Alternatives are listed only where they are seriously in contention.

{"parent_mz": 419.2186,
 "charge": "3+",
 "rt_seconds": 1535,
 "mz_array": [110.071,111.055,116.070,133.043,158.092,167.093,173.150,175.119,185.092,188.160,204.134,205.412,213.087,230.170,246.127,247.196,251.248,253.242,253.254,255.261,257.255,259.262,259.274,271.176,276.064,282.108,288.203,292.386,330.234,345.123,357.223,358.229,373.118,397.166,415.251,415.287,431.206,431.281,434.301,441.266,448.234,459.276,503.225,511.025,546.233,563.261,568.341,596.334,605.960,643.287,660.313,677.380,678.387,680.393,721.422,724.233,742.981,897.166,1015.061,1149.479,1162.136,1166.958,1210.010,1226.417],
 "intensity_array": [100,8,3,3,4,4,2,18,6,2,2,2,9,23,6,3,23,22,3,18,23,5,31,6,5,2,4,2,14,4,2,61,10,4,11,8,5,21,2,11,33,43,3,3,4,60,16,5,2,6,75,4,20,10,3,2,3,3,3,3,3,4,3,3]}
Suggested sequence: (tmt)-QTHPDC(cam)LR - 99%
Theoretical neutral mass: 1254.6342 Da
Mass error: -0.2 ppm
Explained intensity: 67%
Protein match: Nucleoside diphosphate kinase homolog 5 (MGAL_10B026190, A0A8B6DBB7)
Protein's organism: Mytilus galloprovincialis
Neutral mass: 1254.634 Da
Explained peaks: 110.071 -> immonium H, 133.043 -> immonium C(cam), 158.092 -> y(1)-NH3, 175.119 -> y(1), 185.092 -> internal PD-CO, 213.087 -> internal PD, 230.170 -> whole tag, 271.176 -> y(2)-NH3, 276.064 -> internal DC(cam), 288.203 -> y(2), 330.234 -> a(1), 358.229 -> b(1), 373.118 -> internal PDC(cam), 431.206 -> y(3)-NH3, 431.281 -> a(2), 441.266 -> b(2)-H2O, 448.234 -> y(3), 459.276 -> b(2), 546.233 -> y(4)-NH3, 563.261 -> y(4), 568.341 -> a(3), 596.334 -> b(3), 643.287 -> y(5)-NH3, 660.313 -> y(5)

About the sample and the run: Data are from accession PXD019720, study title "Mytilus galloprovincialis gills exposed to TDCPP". The sample material stems from Mytilus galloprovincialis. The sample: run type: fraction series; material: gills; mixed conditions: control, solvent control (acetone) and TDCPP 10 µg/L at 7 and 28 days; extract: high pH reversed-phase peptide fraction; fraction: fraction 3. Digestion protease: trypsin. Instrument | LTQ Orbitrap Elite.